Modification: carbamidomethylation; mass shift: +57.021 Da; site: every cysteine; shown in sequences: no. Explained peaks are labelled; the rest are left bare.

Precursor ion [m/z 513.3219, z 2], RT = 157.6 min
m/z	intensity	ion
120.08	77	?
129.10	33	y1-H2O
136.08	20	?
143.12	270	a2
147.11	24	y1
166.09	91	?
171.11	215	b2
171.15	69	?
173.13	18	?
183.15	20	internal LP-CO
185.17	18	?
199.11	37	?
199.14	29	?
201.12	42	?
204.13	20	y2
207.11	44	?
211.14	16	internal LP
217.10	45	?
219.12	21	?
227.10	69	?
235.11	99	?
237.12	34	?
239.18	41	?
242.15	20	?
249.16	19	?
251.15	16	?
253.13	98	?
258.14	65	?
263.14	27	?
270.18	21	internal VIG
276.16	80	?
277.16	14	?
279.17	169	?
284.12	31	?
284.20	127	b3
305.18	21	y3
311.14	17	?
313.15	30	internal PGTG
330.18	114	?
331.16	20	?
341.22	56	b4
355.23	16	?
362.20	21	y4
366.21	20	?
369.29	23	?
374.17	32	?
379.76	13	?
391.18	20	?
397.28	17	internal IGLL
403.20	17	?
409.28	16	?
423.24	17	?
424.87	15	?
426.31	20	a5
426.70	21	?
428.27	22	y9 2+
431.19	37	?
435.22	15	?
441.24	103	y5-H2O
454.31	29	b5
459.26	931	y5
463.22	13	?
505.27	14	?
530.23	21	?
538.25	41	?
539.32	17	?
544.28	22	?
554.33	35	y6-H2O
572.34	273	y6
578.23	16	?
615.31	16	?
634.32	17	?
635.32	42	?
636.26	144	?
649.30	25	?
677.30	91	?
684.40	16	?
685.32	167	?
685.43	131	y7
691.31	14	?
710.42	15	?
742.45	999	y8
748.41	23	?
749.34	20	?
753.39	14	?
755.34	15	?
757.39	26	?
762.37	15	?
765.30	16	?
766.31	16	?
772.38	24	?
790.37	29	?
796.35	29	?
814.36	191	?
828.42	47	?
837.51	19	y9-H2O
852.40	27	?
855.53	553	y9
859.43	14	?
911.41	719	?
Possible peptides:
* AVIGLLPGTGK, confident
Mass error: +1.1 ppm | Matched intensity: 53% | Backbone bonds with an ion: 9 of 10 | Neutral mass: 1024.629 Da | Termini: one end was not made by the enzyme | Residues the ladder does not order: A1-V2

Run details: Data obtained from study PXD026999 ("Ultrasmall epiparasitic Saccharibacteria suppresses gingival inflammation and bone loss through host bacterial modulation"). The sample is from Schaalia odontolytica. Conditions of this sample: material: cell wall; medium: brain heart infusion (BHI) broth; time: 24 h growth; extract: mutanolysin-released cell wall proteins. Protein digestion was performed with trypsin. Measurements were performed with Orbitrap Fusion as the instrument.